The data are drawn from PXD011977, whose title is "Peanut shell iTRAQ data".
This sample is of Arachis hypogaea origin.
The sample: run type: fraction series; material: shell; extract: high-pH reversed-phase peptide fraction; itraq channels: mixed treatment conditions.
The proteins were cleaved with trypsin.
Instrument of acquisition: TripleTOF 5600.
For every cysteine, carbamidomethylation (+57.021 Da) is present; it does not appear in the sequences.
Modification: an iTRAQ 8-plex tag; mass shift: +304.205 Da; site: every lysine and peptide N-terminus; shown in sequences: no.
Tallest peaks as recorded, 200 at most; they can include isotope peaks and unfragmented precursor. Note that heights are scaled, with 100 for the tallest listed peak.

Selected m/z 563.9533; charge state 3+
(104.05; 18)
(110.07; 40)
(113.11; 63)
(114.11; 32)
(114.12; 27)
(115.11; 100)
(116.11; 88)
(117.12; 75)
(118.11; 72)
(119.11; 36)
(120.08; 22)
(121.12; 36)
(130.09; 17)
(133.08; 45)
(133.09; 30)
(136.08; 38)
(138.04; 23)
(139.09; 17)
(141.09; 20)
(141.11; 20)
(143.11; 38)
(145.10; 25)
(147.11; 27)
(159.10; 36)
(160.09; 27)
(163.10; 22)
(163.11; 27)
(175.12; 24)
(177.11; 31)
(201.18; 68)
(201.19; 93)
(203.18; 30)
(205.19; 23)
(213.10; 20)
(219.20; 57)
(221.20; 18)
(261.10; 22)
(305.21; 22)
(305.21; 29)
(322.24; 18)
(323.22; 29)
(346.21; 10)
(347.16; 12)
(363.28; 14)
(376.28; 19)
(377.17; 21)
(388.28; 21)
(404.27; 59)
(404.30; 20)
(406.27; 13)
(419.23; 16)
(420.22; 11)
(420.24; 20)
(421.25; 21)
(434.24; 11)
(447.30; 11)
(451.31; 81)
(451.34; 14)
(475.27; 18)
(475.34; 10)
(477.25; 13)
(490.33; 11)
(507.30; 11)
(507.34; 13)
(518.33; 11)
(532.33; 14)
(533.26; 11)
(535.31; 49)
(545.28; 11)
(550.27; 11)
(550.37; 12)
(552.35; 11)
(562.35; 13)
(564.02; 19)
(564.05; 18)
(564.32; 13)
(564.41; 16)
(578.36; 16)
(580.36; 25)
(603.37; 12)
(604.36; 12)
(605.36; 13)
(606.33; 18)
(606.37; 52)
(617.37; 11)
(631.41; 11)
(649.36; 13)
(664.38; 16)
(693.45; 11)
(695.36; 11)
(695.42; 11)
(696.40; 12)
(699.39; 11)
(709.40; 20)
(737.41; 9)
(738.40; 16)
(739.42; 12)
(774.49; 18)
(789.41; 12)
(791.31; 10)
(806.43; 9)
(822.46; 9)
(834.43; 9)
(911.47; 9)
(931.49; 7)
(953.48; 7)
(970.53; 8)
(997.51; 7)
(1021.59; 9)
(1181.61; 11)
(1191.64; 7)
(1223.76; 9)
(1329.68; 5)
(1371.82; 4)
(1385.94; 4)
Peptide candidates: {"VMAMEEDEK": "90%"}
Chemical formula: C57[13C]14H120N16[15N]2O24S2
Monoisotopic mass: 1688.8575 Da
Precursor mass error: -11.5 ppm
Fragment assignments: 104.05 is imm. M; 113.11 is reporter; 114.11 is reporter; 114.12 is reporter; 115.11 is reporter; 116.11 is reporter; 117.12 is reporter; 118.11 is reporter; 119.11 is reporter; 121.12 is reporter; 376.28 is a1+; 404.27 is b1+; 451.31 is y1+; 477.25 is y5++; 507.34 is a2+; 535.31 is b2+; 562.35 is y2-H2O+; 578.36 is a3+; 580.36 is y2+; 606.37 is b3+; 737.41 is b4+; 806.43 is y4-H2O+; 953.48 is y5+